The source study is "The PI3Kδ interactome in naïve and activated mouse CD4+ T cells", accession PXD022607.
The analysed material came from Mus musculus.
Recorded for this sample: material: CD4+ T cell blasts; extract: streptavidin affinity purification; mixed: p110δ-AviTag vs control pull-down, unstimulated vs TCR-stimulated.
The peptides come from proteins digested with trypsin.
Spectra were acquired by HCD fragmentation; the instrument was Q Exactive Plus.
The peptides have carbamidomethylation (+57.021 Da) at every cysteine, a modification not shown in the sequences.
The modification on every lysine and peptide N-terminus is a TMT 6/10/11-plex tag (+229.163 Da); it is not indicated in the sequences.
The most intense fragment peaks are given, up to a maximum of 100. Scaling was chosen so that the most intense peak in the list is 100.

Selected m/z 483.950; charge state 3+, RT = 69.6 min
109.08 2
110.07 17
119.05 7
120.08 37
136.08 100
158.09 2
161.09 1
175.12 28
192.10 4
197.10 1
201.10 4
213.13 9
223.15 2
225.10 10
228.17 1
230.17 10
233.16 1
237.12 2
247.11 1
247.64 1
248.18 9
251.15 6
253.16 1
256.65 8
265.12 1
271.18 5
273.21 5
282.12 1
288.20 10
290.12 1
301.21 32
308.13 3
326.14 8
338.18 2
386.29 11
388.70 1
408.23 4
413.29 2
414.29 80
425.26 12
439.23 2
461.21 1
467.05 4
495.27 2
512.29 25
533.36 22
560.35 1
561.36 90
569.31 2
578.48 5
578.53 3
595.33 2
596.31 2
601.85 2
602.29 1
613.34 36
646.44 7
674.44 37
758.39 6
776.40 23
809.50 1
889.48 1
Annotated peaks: y1 = 175.12; y2 = 288.20; y3 = 425.26; y3^2 = 213.13; y4 = 512.29; y4^2 = 256.65; y5 = 613.34; y6 = 776.40; y6^2 = 388.70; y7 = 889.48; b1 = 301.21; b2 = 414.29; b3 = 561.36; b4 = 674.44; y1-17 = 158.09; y2-17 = 271.18; y3-17 = 408.23; y4-17 = 495.27; y4-18^2 = 247.64; y5-18 = 595.33; y5-17 = 596.31; y6-18 = 758.39; a1 = 273.21; a2 = 386.29; a3 = 533.36; a4 = 646.44; internal SH-28 = 197.10; internal HL-28 = 223.15; internal SH = 225.10; internal YT-28 = 237.12; internal YT-18 = 247.11; internal HL = 251.15; internal YT = 265.12; internal TSH-18 = 308.13; internal TSH = 326.14; internal SHL = 338.18; internal TSHL = 439.23; imm H = 110.07; imm F = 120.08; imm Y = 136.08; cleaved tag = 230.17
Leading candidate: ALFLYTSHLR
Posterior probability: 0.99
PTMs: only the fixed ones
Molecular formula: C66[13C]4H109N16[15N]O16
Theoretical neutral mass: 1448.8343 Da
Backbone bonds with an ion: 9 of 9
Order taken from the database: none